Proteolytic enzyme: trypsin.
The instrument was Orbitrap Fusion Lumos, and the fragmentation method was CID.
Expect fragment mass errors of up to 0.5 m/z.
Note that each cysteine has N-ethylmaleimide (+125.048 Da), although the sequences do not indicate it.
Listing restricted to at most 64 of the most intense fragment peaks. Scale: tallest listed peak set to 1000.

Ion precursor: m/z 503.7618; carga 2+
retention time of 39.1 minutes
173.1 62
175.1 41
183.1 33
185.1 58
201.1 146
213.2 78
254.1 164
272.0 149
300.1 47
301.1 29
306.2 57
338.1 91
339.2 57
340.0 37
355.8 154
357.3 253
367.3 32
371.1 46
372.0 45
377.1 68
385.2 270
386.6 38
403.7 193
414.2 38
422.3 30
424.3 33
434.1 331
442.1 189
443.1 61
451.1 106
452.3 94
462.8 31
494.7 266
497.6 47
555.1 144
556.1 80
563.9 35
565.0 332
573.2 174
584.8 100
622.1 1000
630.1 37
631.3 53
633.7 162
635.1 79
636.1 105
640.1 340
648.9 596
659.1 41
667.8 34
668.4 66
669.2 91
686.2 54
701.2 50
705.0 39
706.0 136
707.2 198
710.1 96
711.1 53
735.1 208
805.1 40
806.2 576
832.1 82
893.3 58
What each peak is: y1 (175.1) | y2 (306.2) | y3 (377.1) | y4 (434.1) | y5 (565.0) | y6 (622.1) | y7 (735.1) | y8 (806.2) | y8²⁺ (403.7) | y9 (893.3) | b2 (201.1) | b3 (272.0) | b4 (385.2) | b5 (442.1) | b6 (573.2) | b7 (630.1) | b8 (701.2) | b9 (832.1) | b2-H2O (183.1) | b3-H2O (254.1) | b6-H2O (555.1) | a2 (173.1) | a5 (414.2) | parent-H2O²⁺ (494.7) | b5 isotope (443.1)
Proposed sequence: LSALGMGAMR
Confidence in the match: 0.99
Modifications: none; Calculated monoisotopic mass: 1005.5100 Da; Precursor error: -0.9 ppm; Bonds covered: 9 of 9; Order not shown by the fragments: none